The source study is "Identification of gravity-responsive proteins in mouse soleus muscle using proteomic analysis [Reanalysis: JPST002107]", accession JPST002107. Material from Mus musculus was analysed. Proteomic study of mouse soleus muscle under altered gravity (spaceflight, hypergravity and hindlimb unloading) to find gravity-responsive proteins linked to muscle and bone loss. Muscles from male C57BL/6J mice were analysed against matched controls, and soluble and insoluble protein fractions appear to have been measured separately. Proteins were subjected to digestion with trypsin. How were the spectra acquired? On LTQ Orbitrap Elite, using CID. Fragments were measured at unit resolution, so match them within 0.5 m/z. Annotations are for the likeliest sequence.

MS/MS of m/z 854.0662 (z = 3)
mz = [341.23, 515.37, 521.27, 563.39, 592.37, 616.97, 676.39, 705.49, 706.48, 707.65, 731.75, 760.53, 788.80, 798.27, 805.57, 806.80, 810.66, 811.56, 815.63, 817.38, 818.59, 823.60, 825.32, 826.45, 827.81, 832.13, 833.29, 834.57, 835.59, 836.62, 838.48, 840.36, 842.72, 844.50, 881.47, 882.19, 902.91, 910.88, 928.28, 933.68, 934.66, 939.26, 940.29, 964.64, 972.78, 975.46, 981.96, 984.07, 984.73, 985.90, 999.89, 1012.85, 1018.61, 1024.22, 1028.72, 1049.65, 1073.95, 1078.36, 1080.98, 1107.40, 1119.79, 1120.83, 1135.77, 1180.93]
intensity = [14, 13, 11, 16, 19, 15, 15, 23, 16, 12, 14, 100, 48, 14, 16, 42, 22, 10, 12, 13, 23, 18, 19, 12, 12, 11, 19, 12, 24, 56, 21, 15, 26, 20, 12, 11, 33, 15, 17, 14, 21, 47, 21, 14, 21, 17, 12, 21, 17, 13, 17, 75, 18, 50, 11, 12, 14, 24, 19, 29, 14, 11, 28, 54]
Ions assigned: no assignments
Best hit: unidentified